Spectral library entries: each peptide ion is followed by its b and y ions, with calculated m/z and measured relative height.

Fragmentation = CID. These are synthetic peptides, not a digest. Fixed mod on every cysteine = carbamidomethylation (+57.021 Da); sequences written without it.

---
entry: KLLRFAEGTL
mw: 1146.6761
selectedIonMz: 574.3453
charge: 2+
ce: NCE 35
mzs: [1019.588,1016.589,915.541,906.504,858.520,793.420,729.477,658.440,637.319,511.371,510.298,508.798,490.251,458.274,429.763,419.214,397.214,365.242,355.270,290.171,242.186,233.150]
intensities: [36.2,6.7,11.9,30.0,23.4,9.6,18.5,5.0,2.9,10.6,3.0,100.0,3.3,6.7,23.4,2.9,0.1,2.2,2.4,2.6,2.5,4.5]
ann: ["y9","b9","b8","y8","b7","y7","b6","b5","y6","b4","y9++","b9++","y5","b8++","b7++","y4","y7++","b6++","b3","y3","b2","y2"]

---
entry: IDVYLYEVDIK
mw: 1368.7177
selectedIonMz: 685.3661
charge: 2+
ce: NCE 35
mzs: [1256.641,1223.619,1141.614,1110.535,1042.546,995.508,896.440,879.482,767.397,766.398,628.824,604.334,603.335,571.311,521.776,491.250,474.292,440.245,375.224,328.187,260.197,229.118]
intensities: [4.7,11.3,30.9,12.4,62.9,18.7,12.8,54.5,41.6,100.0,0.6,50.4,27.9,16.5,0.2,29.3,16.6,0.3,20.8,19.1,9.2,8.7]
ann: ["y10","b10","y9","b9","y8","b8","b7","y7","b6","y6","y10++","b5","y5","y9++","y8++","b4","y4","y7++","y3","b3","y2","b2"]

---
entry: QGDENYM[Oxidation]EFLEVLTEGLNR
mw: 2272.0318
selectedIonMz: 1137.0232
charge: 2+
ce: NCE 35
mzs: [1984.884,1972.932,1871.800,1843.890,1814.779,1729.847,1685.736,1584.689,1566.783,1471.605,1419.748,1372.536,1290.705,1243.494,1143.637,1072.994,1030.553,986.970,983.341,922.448,901.510,854.299,802.442,783.895,710.378,707.263,689.358,588.310,572.322,544.200,515.780,459.267,430.157,402.246]
intensities: [1.5,2.2,0.5,4.0,4.3,8.3,2.8,11.2,21.7,18.0,22.7,9.5,32.4,8.3,23.2,2.5,59.0,0.7,4.0,0.8,57.5,2.6,100.0,0.4,0.6,1.0,70.2,17.6,0.4,1.3,0.3,37.2,1.1,1.7]
ann: ["b17","y16","b16","y15","b15","y14","b14","b13","y13","b12","y12","b11","y11","b10","y10","y18++","y9","y16++","b8","y15++","y8","b7","y7","y13++","y12++","b6","y6","y5","y10++","b5","y9++","y4","b4","y3"]

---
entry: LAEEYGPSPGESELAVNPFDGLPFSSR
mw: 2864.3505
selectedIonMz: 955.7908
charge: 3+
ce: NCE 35
mzs: [1987.928,1840.860,1743.807,1629.764,1530.696,1459.659,1406.706,1376.641,1346.575,1341.122,1335.669,1276.601,1236.601,1130.548,1130.500,1122.558,1053.510,1025.505,944.436,932.957,878.437,868.436,847.383,824.920,763.410,760.399,760.351,706.388,703.857,668.338,663.298,618.804,606.277,593.304,561.783,513.256,496.251,443.214,349.183,314.171]
intensities: [0.3,0.1,11.8,22.4,9.2,6.3,1.5,0.7,7.0,0.1,3.8,0.2,34.5,11.6,11.6,46.0,2.2,4.4,10.4,1.4,10.8,4.8,21.4,1.4,19.5,3.1,3.1,7.4,2.4,4.3,6.2,15.3,15.3,100.0,12.6,0.1,1.2,3.7,3.8,1.2]
ann: ["b19","b18","b17","b16","b15","b14","y13","y26++","b13","y25++","y12","y24++","y11","y22++","b11","y10","y20++","y9","b9","y17++","y8","y16++","b8","y15++","y7","y14++","b7","y6","y13++","y12++","b6","y11++","b5","y5","y10++","y9++","y4","b4","y3","b3"]

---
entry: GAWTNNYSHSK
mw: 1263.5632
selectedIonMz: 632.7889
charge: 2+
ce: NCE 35
mzs: [1136.512,1118.465,1031.433,950.433,894.374,849.385,807.342,735.342,644.279,621.299,604.278,568.760,559.736,530.236,516.220,475.720,458.236,425.196,416.193,371.204,368.175,315.145,311.153,234.145]
intensities: [7.9,9.0,15.2,62.9,2.3,55.2,5.0,19.7,1.7,16.4,5.7,100.0,16.6,2.2,0.9,8.6,27.0,0.6,11.1,13.2,0.6,9.3,0.1,10.5]
ann: ["y9","b10","b9","y8","b8","y7","b7","y6","b6","y5","y10++","y9++","b10++","b5","b9++","y8++","y4","y7++","b4","y3","y6++","b3","y5++","y2"]

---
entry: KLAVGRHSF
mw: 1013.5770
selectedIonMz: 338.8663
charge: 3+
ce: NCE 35
mzs: [773.405,702.368,625.414,603.300,546.278,469.313,443.748,412.292,387.206,381.740,351.688,313.223,313.211,302.154,273.643,253.118,242.186,235.160,166.086,157.115]
intensities: [0.2,2.5,0.4,3.6,0.2,0.3,100.0,1.2,46.3,32.7,10.6,1.1,1.1,1.3,0.3,23.9,1.4,4.5,14.6,1.4]
ann: ["y7","y6","b6","y5","y4","b5","y8++","b4","y7++","b7++","y6++","b3","b6++","y5++","y4++","y2","b2","b5++","y1","b3++"]

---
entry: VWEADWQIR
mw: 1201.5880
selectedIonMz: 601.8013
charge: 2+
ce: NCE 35
mzs: [1103.527,1028.484,917.448,915.400,788.405,787.341,717.368,552.267,486.235,459.227,416.262,415.198,359.188,288.203,286.155,175.119]
intensities: [1.5,10.3,100.0,5.9,45.4,4.9,21.4,17.6,10.4,1.1,12.1,16.2,0.8,7.4,39.7,2.8]
ann: ["y8","b8","y7","b7","y6","b6","y5","y8++","b4","y7++","y3","b3","y5++","y2","b2","y1"]

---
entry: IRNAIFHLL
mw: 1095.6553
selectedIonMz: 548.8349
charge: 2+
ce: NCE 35
mzs: [983.578,965.568,852.484,827.477,715.425,713.434,642.397,568.357,529.313,492.293,483.288,455.272,426.746,414.242,384.235,382.245,358.216,357.221,321.702,284.682,270.192,265.160,245.186,228.140]
intensities: [0.1,0.2,11.9,1.1,20.5,0.3,0.7,9.6,5.1,11.6,100.0,1.3,91.4,0.5,0.5,5.5,0.2,0.1,0.1,0.1,0.6,0.1,3.5,0.1]
ann: ["y8","b8","b7","y7","b6","y6","y5","b5","y4","y8++","b8++","b4","b7++","y7++","b3","y3","b6++","y6++","y5++","b5++","b2","y4++","y2","b4++"]

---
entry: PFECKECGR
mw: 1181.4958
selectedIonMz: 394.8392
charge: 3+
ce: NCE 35
mzs: [938.382,809.339,662.297,649.309,543.229,534.202,521.214,504.699,469.695,405.173,396.173,392.171,374.171,331.652,261.110,245.128,232.140,196.589,175.119]
intensities: [0.1,1.5,2.8,3.4,100.0,10.0,14.9,9.6,33.8,30.4,0.1,0.5,24.5,6.0,2.6,11.3,4.8,1.2,7.9]
ann: ["y7","y6","b5","y5","y8++","b4","y4","b8++","y7++","y6++","b6++","y3","b3","b5++","y4++","b2","y2","y3++","y1"]

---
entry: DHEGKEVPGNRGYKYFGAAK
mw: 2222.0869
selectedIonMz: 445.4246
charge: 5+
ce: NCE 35
mzs: [1054.537,1004.520,1003.479,949.437,947.499,892.976,892.416,828.928,795.363,784.435,784.384,720.337,714.873,703.361,696.295,669.322,666.346,657.674,656.340,638.805,637.836,626.636,614.660,610.294,595.653,580.814,577.613,567.252,552.955,532.244,523.259,509.940,502.764,493.277,480.560,476.918,474.253,446.712,439.157,425.560,398.185,392.721,387.545,382.136,355.165,348.651,346.208,335.512,328.674,317.151,316.504,298.143,289.187,284.130,262.150,253.093,247.142,232.770,218.150,189.756,147.113,145.097,127.050]
intensities: [0.1,0.1,0.1,0.1,0.1,0.1,0.1,0.1,1.5,0.5,0.5,0.7,6.6,0.3,1.2,0.6,2.5,1.4,2.9,0.5,1.0,0.4,0.4,1.1,1.4,2.5,1.2,3.9,2.6,1.0,4.7,10.8,2.6,9.6,2.4,100.0,0.5,0.1,10.5,2.3,9.5,1.1,4.0,5.0,0.2,2.9,7.5,0.1,2.4,0.5,0.4,0.3,0.5,1.3,0.1,6.4,1.0,0.1,1.5,0.2,1.3,0.1,0.1]
ann: ["y19++","y9","b18++","b9","y8","y16++","b8","y15++","b7","y7","b14++","b13++","y13++","y19+++","b6","b18+++","y12++","y18+++","y6","b12++","y11++","b16+++","y17+++","b11++","y16+++","y10++","b15+++","b5","y15+++","b10++","b14+++","y14+++","y9++","y5","b13+++","y13+++","y8++","b8++","b4","y11+++","b7++","y7++","y10+++","b3","b10+++","b6++","y4","y9+++","y6++","b9+++","y8+++","b8+++","y3","b5++","y7+++","b2","y5++","b6+++","y2","b5+++","y1","y3++","b2++"]

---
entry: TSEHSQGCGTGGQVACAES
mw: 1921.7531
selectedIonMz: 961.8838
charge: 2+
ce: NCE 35
mzs: [1734.681,1688.675,1617.638,1605.638,1468.579,1457.607,1386.570,1381.547,1287.502,1253.489,1196.467,1159.443,1102.422,1045.400,1036.436,979.415,944.353,911.360,909.362,887.331,878.367,867.844,844.841,821.346,809.323,803.323,764.324,729.307,727.301,693.789,670.279,644.255,636.266,580.225,542.221,537.197,466.160,455.188,318.130,306.130]
intensities: [0.2,1.6,3.9,0.6,3.9,55.9,73.6,2.6,28.6,20.1,6.7,7.5,7.2,14.8,14.1,3.1,13.2,1.5,100.0,15.7,17.2,5.1,28.0,5.3,20.0,2.0,5.4,4.1,7.0,1.8,11.3,2.2,7.6,0.2,1.9,17.1,12.0,2.0,0.4,0.2]
ann: ["y17","b17","b16","y16","y15","b15","b14","y14","b13","y13","y12","b12","b11","b10","y11","y10","b9","y18++","b18++","b8","y9","y17++","b17++","y8","b16++","y16++","y7","b15++","b7","b14++","b6","b13++","y6","b12++","b5","y5","y4","b4","b3","y3"]

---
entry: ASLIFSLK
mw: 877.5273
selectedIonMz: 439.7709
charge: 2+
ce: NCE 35
mzs: [807.497,732.429,720.465,619.345,607.381,532.313,494.297,404.252,385.245,360.736,347.229,304.194,272.160,260.197,159.076,147.113]
intensities: [8.3,2.3,100.0,1.9,87.0,8.8,68.8,5.5,26.5,39.7,14.9,0.5,13.1,2.6,18.6,1.7]
ann: ["y7","b7","y6","b6","y5","b5","y4","y7++","b4","y6++","y3","y5++","b3","y2","b2","y1"]

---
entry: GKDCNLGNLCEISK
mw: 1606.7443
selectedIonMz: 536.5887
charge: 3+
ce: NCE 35
mzs: [1261.530,1147.578,1132.487,1033.535,972.457,920.451,863.429,859.373,775.869,749.386,745.330,731.327,711.821,688.308,687.811,654.308,636.302,631.269,575.224,574.292,566.747,517.271,486.732,476.271,461.181,460.729,432.218,430.190,375.197,373.169,347.229,344.658,318.655,301.151,288.116,234.145,231.094,186.124]
intensities: [0.1,0.1,0.1,0.3,2.7,15.5,22.8,11.9,0.7,30.7,14.1,15.3,7.3,24.1,8.5,1.2,100.0,4.0,8.7,3.2,2.8,10.8,41.5,16.0,20.7,20.7,17.0,12.9,20.8,13.3,6.3,12.9,10.0,1.2,0.9,14.5,0.2,4.0]
ann: ["b11","y10","b10","y9","b9","y8","y7","b8","y13++","y6","b7","b13++","y12++","b6","b12++","y11++","y5","b11++","b5","y10++","b10++","y9++","b9++","y4","b4","y8++","y7++","b8++","y6++","b7++","y3","b6++","y5++","b3","b5++","y2","b4++","b2"]